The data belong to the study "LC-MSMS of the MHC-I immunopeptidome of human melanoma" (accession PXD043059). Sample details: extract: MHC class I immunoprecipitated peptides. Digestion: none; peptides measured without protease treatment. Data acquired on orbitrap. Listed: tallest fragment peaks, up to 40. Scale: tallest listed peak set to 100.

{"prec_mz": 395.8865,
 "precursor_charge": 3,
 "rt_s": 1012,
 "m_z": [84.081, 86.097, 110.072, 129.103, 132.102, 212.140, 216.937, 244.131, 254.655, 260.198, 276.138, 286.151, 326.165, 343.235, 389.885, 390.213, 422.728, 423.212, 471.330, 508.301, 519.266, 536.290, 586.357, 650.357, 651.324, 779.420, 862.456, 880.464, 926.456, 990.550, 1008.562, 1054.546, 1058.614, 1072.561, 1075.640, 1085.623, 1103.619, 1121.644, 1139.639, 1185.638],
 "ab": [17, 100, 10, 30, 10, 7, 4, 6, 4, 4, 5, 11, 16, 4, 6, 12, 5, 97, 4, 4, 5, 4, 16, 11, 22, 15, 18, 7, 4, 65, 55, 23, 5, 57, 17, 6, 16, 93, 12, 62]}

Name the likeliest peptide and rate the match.
* REHIDKM[+15.9949]KI: secure

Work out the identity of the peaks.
{"84.081": "imm. K-NH3", "86.097": "imm. L/I", "110.072": "imm. H", "132.102": "y1+", "244.131": "internal DK", "260.198": "y2+", "276.138": "internal KM[+15.9949]", "286.151": "b2+", "326.165": "b5++", "343.235": "y3-CH4SO+", "389.885": "parent-H2O+++", "390.213": "b6++", "423.212": "b3+", "471.330": "y4-CH4SO+", "519.266": "b4-NH3+", "586.357": "y5-CH4SO+", "650.357": "y5+", "651.324": "b5+", "779.420": "b6+", "862.456": "b7-CH4SO+", "926.456": "b7+", "990.550": "b8-CH4SO+", "1054.546": "b8+"}

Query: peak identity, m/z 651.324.
What appears at m/z 651.324 is b5+, namely the first 5 residues (REHID), charge 1+.